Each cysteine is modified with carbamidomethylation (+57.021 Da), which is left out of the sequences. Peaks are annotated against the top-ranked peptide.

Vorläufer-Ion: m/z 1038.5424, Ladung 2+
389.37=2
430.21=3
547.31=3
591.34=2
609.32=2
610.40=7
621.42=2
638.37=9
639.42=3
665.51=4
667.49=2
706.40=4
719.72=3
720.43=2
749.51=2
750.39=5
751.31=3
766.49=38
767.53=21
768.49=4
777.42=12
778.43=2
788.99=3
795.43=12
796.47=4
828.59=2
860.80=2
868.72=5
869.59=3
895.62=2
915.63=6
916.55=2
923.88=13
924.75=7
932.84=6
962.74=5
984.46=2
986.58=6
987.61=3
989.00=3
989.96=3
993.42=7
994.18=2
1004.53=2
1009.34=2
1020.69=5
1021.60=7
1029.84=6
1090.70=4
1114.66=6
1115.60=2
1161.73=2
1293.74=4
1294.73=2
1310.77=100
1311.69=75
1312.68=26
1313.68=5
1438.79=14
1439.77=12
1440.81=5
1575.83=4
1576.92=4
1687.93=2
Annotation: y3+ at 389.37, y5+ at 665.51, y6+ at 828.59, y7+ at 915.63, y8+ at 986.58, y9+ at 1114.66, y11+ at 1310.77, y12+ at 1438.79, y13+ at 1575.83, b5+ at 638.37, b6+ at 766.49, b8+ at 962.74, b9+ at 1090.70, b10+ at 1161.73, b14+ at 1687.93, y11-NH3+ at 1293.74, y15-H2O++ at 923.88, b5-NH3+ at 621.42, b6-NH3+ at 749.51, a5+ at 610.40, b5+ 13C at 639.42, b6+ 13C at 767.53, y7+ 13C at 916.55, y8+ 13C at 987.61, y9+ 13C at 1115.60, y11-NH3+ 13C at 1294.73, y11+ 13C at 1311.69, y12+ 13C at 1439.77, y13+ 13C at 1576.92
Best hit: VLQCHKPVQASYFETLR
Chance of being right: 99%
PTMs: only the fixed ones
Chemical formula: C93H146N26O26S
Theoretical neutral mass: 2075.0622 Da
Error: +3.9 ppm
Matched intensity: 68%
Bonds covered: 9 of 16
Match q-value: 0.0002
Neutral mass: 2075.070 Da
Residues the ladder does not order: V1-C4, P7-V8, F13-E14, T15-R17

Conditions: The sample was prepared from Mus musculus. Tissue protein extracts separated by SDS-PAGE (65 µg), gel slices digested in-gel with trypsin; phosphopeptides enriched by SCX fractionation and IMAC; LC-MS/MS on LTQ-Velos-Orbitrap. Digestion was done with trypsin. Spectra were acquired by CID fragmentation. Fragments were measured at unit resolution, so match them within 0.5 m/z.